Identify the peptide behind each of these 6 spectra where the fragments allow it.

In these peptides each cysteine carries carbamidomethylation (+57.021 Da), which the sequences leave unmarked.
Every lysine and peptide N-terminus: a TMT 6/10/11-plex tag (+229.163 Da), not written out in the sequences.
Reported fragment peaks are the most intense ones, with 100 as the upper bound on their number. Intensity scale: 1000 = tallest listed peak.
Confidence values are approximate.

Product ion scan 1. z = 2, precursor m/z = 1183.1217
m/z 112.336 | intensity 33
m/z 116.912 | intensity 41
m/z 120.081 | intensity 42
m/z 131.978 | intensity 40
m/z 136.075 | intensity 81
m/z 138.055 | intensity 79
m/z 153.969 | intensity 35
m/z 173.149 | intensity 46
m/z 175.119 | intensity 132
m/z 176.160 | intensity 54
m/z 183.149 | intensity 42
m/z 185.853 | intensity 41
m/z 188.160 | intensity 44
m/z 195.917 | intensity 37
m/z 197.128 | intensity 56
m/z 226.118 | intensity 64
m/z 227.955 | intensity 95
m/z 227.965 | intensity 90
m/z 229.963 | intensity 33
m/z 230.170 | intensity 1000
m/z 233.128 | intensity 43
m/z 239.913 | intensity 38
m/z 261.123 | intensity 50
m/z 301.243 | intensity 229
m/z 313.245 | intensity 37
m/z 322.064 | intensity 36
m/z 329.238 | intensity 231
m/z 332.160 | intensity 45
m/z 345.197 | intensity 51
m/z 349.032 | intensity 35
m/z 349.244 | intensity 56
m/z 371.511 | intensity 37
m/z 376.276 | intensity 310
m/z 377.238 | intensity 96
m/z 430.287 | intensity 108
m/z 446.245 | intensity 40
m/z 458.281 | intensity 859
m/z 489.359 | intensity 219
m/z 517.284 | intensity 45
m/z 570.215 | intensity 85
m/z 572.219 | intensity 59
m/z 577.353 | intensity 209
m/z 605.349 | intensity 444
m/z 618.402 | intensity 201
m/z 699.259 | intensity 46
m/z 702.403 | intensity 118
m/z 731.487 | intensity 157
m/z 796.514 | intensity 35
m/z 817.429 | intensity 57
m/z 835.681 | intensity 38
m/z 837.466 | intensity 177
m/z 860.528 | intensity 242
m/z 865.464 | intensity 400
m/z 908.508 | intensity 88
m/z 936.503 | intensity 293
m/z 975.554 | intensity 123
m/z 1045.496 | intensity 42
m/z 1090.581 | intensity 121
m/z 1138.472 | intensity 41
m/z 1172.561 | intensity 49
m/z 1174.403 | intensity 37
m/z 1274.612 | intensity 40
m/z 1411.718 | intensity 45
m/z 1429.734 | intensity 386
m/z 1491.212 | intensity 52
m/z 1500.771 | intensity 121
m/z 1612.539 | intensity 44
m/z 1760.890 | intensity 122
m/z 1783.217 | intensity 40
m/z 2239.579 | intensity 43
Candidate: VEFPYAPQNDDELELK
Confidence in the match: near certain, 99%
Molecular formula: C102[13C]8H167N21[15N]2O34 | Monoisotopic mass: 2364.2255 Da | Measured neutral mass: 2364.229 Da
Peak annotations: 230.170 [whole tag]; 458.281 [b2]; 605.349 [b3]; 865.464 [b5]; 1429.734 [y10]; 376.276 [y1]; 936.503 [b6]; 860.528 [y5]; 329.238 [b1]; 301.243 [a1]; 489.359 [y2]; 577.353 [a3]; 618.402 [y3]; 837.466 [a5]; 731.487 [y4]; 975.554 [y6]; 1760.890 [y13]; 1500.771 [y11]; 1090.581 [y7]; 702.403 [b4]; 430.287 [a2]; 908.508 [a6]; 570.215 [PQNDD internal]; 136.075 [imm(Y)]; 226.118 [PQ internal]; 261.123 [PY internal]; 699.259 [PQNDDE internal]; 1411.718 [y10-18]; 332.160 [PYA internal]; 233.128 [PY-28 internal]; 120.081 [imm(F)]

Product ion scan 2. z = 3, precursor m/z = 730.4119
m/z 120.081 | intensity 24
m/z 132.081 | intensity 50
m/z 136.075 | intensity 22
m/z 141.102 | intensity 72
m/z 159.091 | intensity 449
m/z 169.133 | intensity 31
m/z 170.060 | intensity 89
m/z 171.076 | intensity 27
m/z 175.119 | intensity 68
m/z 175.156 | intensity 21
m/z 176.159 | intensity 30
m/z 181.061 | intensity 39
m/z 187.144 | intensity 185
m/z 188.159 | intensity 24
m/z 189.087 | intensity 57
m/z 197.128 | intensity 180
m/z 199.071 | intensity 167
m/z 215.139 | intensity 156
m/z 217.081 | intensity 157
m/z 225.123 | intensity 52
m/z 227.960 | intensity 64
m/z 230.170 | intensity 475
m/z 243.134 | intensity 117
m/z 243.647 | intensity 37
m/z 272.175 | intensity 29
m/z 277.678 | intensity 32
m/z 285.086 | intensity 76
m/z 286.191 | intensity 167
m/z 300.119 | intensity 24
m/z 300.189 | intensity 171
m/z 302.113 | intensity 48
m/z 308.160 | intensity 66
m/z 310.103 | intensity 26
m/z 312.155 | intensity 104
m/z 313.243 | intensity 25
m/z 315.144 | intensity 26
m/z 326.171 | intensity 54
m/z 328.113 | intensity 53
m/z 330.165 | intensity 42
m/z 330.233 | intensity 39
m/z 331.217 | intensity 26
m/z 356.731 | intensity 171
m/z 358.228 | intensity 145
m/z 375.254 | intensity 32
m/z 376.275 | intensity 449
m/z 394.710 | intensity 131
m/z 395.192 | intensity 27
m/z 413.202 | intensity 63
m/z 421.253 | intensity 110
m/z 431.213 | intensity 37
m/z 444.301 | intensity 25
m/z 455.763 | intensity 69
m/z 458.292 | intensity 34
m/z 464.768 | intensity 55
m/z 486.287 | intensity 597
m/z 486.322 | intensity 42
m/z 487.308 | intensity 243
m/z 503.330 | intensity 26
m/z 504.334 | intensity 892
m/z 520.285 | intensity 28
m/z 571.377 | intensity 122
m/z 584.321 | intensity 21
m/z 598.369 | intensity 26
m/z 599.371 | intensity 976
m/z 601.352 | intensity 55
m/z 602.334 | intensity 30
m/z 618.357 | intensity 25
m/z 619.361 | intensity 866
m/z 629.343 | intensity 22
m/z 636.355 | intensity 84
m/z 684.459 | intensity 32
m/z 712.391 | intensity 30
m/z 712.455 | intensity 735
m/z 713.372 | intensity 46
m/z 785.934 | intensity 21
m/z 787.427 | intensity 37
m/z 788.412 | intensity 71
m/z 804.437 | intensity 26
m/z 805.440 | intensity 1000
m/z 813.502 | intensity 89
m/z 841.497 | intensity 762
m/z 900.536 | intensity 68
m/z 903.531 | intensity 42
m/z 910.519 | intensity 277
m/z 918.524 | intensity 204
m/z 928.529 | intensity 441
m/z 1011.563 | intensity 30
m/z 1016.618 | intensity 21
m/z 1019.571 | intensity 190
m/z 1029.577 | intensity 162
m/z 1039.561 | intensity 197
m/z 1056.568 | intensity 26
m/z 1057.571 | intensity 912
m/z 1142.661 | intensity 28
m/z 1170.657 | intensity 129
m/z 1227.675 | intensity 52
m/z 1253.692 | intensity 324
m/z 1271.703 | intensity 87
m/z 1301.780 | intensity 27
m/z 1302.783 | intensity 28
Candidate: QQILESEITIWDQK
Confidence in the match: near certain, 99%
Molecular formula: C93[13C]8H163N21[15N]2O30 | Monoisotopic mass: 2188.2145 Da | Measured neutral mass: 2188.214 Da
Peak annotations: 805.440 [y4]; 599.371 [b3]; 1057.571 [b7]; 504.334 [y2]; 619.361 [y3]; 841.497 [b5]; 712.455 [b4]; 486.287 [b2]; 230.170 [whole tag]; 159.091 [imm(W)]; 376.275 [y1]; 928.529 [b6]; 1253.692 [b9-18]; 910.519 [b6-18]; 487.308 [y2-17]; 918.524 [y5]; 1039.561 [b7-18]; 1019.571 [y6]; 187.144 [IT-28 internal]; 197.128 [IT-18 internal]; 199.071 [ES-18 internal]; 1029.577 [a7]; 217.081 [ES internal]; 215.139 [IT internal]; 358.228 [b1]; 394.710 [y4-17(2+)]; 1170.657 [b8]; 571.377 [a3]; 243.134 [LE internal]; 312.155 [LES-18 internal]; 813.502 [a5]; 1271.703 [b9]; 788.412 [y4-17]; 900.536 [a6]; 189.087 [ES-28 internal]; 601.352 [y3-18]; 225.123 [LE-18 internal]; 302.113 [WD internal]; 486.322 [y2-18]; 330.165 [LES internal]; 330.233 [a1]; 431.213 [SEIT internal]; 787.427 [y4-18]; 458.292 [a2]; 684.459 [a4]; 602.334 [y3-17]; 1142.661 [a8]

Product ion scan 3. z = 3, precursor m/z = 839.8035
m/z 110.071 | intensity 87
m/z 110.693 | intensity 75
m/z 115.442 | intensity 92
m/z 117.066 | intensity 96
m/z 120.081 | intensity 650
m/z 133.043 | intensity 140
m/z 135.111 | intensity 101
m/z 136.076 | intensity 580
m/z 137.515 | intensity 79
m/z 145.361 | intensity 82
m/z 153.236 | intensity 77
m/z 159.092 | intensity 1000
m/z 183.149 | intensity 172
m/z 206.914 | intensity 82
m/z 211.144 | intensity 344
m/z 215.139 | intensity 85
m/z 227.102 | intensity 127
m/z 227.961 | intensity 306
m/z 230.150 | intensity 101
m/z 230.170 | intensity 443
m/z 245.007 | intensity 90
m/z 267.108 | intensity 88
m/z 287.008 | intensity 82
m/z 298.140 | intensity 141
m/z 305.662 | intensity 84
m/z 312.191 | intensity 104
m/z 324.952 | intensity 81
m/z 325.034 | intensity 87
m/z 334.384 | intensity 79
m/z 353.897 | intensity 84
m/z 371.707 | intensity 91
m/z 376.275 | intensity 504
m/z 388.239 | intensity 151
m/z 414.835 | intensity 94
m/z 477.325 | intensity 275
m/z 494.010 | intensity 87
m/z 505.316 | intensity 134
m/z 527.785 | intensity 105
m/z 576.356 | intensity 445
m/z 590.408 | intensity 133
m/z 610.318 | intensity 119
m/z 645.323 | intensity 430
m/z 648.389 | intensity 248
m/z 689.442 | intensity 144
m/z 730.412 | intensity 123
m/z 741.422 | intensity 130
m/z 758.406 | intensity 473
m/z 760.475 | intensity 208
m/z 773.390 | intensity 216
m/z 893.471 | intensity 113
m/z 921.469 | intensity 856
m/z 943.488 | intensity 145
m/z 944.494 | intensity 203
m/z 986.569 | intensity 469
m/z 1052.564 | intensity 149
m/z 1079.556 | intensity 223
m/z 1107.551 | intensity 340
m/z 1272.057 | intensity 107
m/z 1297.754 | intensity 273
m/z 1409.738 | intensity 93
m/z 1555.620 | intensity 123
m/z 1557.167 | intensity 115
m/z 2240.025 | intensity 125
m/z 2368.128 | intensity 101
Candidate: GTPCIYWLPLTPEAIAEK
Confidence in the match: very likely, 90%
Molecular formula: C112[13C]8H187N23[15N]2O31S | Monoisotopic mass: 2516.3755 Da | Measured neutral mass: 2516.389 Da
Peak annotations: 159.092 [imm(W)]; 921.469 [b6]; 136.076 [imm(Y)]; 376.275 [y1]; 758.406 [b5]; 986.569 [y7]; 576.356 [y3]; 230.170 [whole tag]; 645.323 [b4]; 211.144 [LP internal]; 1107.551 [b7]; 1297.754 [y10]; 1079.556 [a7]; 760.475 [y5]; 183.149 [LP-28 internal]; 388.239 [b2]; 689.442 [y4]; 298.140 [PEA internal]; 133.043 [imm(C(cam))]; 505.316 [y2]; 227.102 [PE internal]; 730.412 [a5]; 893.471 [a6]; 312.191 [PLT internal]; 215.139 [LT internal]

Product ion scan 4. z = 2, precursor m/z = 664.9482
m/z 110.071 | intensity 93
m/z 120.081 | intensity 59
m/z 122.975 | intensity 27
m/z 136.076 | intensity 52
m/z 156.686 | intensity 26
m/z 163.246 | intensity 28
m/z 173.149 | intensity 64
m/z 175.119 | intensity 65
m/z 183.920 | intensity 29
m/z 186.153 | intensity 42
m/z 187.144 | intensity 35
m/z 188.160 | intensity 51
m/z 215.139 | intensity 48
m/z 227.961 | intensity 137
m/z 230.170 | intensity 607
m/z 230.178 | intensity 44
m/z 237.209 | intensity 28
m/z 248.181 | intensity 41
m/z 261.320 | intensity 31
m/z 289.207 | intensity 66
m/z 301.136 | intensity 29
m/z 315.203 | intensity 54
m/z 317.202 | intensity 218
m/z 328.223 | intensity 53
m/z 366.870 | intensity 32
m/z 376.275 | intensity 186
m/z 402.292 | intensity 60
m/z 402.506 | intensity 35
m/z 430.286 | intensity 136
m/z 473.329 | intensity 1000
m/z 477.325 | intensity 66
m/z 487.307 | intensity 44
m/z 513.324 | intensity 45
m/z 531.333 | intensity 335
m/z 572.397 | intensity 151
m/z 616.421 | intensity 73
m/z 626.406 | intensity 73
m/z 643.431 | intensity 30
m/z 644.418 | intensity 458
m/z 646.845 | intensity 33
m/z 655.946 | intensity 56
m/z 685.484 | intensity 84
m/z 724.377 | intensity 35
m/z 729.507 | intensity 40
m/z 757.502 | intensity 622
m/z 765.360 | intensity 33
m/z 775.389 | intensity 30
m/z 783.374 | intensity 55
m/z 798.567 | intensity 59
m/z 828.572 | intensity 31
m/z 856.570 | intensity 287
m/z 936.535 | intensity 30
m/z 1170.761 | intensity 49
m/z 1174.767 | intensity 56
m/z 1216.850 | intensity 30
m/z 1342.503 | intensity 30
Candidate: SLTLLVPK
Confidence in the match: toss-up, 50%
Other contenders: SITLLVPK [toss-up, 50%]
These differ only by I and L, which have the same mass.
Measured neutral mass: 1327.882 Da
Peak annotations, taking the likeliest candidate: 473.329 [y2]; 757.502 [b5]; 230.170 [whole tag]; 644.418 [b4]; 531.333 [b3]; 856.570 [b6]; 317.202 [b1]; 376.275 [y1]; 572.397 [y3]; 430.286 [b2]; 685.484 [y4]; 626.406 [b4-18]; 616.421 [a4]; 289.207 [a1]; 402.292 [a2]; 798.567 [y5]; 655.946 [precursor-18(2+)]; 328.223 [LTL internal]; 215.139 [LT internal]; 513.324 [b3-18]; 729.507 [a5]; 187.144 [LT-28 internal]; 828.572 [a6]

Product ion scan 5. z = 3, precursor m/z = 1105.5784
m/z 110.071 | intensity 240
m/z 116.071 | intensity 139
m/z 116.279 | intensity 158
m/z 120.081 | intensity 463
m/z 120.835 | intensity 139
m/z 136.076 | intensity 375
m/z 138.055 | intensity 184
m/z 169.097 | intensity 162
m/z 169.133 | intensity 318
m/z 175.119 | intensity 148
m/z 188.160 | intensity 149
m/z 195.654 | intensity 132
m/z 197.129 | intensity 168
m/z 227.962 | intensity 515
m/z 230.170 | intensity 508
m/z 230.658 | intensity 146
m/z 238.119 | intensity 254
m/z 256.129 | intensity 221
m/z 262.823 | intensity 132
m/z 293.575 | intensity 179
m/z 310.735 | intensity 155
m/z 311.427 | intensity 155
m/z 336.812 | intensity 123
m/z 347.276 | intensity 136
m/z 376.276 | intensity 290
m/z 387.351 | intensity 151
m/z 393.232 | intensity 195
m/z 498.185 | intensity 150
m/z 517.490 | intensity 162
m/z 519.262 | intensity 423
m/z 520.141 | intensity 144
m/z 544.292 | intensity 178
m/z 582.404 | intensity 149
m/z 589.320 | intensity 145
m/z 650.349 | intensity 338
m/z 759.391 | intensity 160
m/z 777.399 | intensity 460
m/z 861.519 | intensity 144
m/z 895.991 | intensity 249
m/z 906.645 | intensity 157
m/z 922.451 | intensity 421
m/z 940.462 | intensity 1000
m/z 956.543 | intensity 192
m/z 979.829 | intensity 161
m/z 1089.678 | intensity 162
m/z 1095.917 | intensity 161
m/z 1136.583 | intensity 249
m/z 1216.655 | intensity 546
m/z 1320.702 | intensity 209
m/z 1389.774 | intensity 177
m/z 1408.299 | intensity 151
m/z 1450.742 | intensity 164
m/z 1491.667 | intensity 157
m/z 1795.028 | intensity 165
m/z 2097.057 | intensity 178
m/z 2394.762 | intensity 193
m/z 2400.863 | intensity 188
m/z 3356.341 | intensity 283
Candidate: YPAESYPVLAFTGAPASFPVQLENCK
Confidence in the match: very likely, 90%
Molecular formula: C148[13C]8H234N32[15N]2O43S | Monoisotopic mass: 3313.7099 Da | Measured neutral mass: 3313.713 Da
Peak annotations: 940.462 [b6]; 1216.655 [y8]; 230.170 [whole tag]; 120.081 [imm(F)]; 777.399 [b5]; 922.451 [b6-18]; 136.076 [imm(Y)]; 650.349 [y3]; 376.276 [y1]; 238.119 [PAS-18 internal]; 1136.583 [b8]; 256.129 [PAS internal]; 1320.702 [b10]; 393.232 [b1]; 759.391 [b5-18]

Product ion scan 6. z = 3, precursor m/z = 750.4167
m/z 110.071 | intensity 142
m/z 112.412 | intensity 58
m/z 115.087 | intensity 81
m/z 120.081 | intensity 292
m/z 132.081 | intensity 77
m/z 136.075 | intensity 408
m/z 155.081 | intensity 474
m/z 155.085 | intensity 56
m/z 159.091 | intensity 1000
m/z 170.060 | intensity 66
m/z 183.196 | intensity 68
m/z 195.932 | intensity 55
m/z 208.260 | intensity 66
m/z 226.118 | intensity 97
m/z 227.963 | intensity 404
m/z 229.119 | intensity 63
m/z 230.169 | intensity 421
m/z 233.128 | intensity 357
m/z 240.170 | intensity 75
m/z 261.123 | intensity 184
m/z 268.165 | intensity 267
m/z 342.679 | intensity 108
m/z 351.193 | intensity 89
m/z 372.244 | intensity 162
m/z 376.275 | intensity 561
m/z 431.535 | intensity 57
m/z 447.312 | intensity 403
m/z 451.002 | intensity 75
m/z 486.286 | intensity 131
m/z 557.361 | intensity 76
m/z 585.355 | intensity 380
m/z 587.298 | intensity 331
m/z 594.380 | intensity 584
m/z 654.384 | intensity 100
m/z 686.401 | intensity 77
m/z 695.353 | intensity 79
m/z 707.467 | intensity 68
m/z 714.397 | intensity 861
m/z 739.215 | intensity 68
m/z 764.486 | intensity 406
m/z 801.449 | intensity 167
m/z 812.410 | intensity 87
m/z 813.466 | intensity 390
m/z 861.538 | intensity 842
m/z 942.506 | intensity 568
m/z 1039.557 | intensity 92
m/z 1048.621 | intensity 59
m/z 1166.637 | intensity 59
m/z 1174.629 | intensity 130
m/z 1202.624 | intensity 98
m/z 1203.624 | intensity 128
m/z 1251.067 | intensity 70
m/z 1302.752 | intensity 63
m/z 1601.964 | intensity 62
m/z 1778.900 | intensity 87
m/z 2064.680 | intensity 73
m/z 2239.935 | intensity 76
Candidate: AANVEVEPYWPGLFAK
Confidence in the match: near certain, 99%
Molecular formula: C102[13C]8H163N21[15N]2O27 | Monoisotopic mass: 2248.2298 Da | Measured neutral mass: 2248.228 Da
Peak annotations: 159.091 [imm(W)]; 714.397 [b5]; 861.538 [y6]; 594.380 [y3]; 942.506 [b7]; 376.275 [y1]; 155.081 [PG internal]; 230.169 [whole tag]; 136.075 [imm(Y)]; 764.486 [y5]; 447.312 [y2]; 813.466 [b6]; 585.355 [b4]; 233.128 [PY-28 internal]; 120.081 [imm(F)]; 268.165 [PGL internal]; 261.123 [PY internal]; 372.244 [b2]; 486.286 [b3]; 1174.629 [a9]; 1203.624 [b9+i]; 1202.624 [b9]; 1039.557 [b8]; 686.401 [a5]; 557.361 [a4]; 707.467 [y4]; 229.119 [VE internal]

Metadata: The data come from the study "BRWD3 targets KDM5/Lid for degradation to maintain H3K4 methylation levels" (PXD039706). Sample organism: Drosophila melanogaster. Conditions of this sample: material: embryos; time: 18-24 h after egg laying; extract: anti-HA immunoprecipitation; mixed conditions: BRWD3-HA IP and Oregon-R control IP, 3 replicates each. The digesting enzyme was trypsin. Spectra were acquired by HCD fragmentation; the instrument was Orbitrap Fusion.